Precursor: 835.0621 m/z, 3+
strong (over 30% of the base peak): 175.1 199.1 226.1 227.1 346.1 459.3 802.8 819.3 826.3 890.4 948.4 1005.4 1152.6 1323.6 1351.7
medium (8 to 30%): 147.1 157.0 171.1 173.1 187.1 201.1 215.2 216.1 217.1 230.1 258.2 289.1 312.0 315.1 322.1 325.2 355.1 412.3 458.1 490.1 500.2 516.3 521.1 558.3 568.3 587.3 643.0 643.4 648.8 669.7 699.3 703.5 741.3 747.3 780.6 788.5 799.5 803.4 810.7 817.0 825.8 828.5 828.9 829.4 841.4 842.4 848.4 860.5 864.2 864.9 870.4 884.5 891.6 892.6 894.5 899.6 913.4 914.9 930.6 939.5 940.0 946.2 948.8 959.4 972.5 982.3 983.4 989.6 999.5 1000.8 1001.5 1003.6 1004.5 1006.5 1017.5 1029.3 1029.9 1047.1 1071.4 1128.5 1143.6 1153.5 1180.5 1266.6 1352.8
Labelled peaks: y1 +R (175.1) | y3 +GG (289.1) | y4 +G (346.1) | y5 +L (459.3) | y5²⁺ (230.1) | y6 +Q (587.3) | y7 +C[+57.0215] (747.3) | y10 +GGS (948.4) | y11 +G (1005.4) | y12 +F (1152.6) | y14 +GG (1266.6) | y15 +G (1323.6) | b2 +SL (201.1) | b11 (1180.5) | b14 +GGG (1351.7) | b20²⁺ (959.4) | b8-NH3 (842.4) | b9-NH3 (913.4) | b10-H2O (999.5) | b18-H2O²⁺ (826.3) | a2 (173.1) | a10 (989.6) | b10 or y22²⁺ (1017.5) | y11 M+1 (1006.5) | y12 M+1 (1153.5) | b14 M+1 (1352.8)
Ranked matches:
1) SLRLQSSSASYGGGFGGGSC[+57.0215]QLGGGR (very strong)
PTMs: carbamidomethylation on C20; Error: -1.0 ppm; Matched intensity: 35%; Bond coverage: 12 of 25; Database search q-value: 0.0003; Protein's organism: Homo sapiens; Order not fixed by the main ion series: S1-L2, R3-Y11, G17-S19

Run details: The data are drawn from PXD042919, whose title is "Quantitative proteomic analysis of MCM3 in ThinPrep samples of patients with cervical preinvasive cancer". Source organism: Homo sapiens. The sample: material: cervical cytology cells (ThinPrep liquid-based sample); method: Orbitrap Fusion Lumos, DDA. Proteins were subjected to digestion with trypsin. MS2 resolution: low (0.5 m/z tolerance).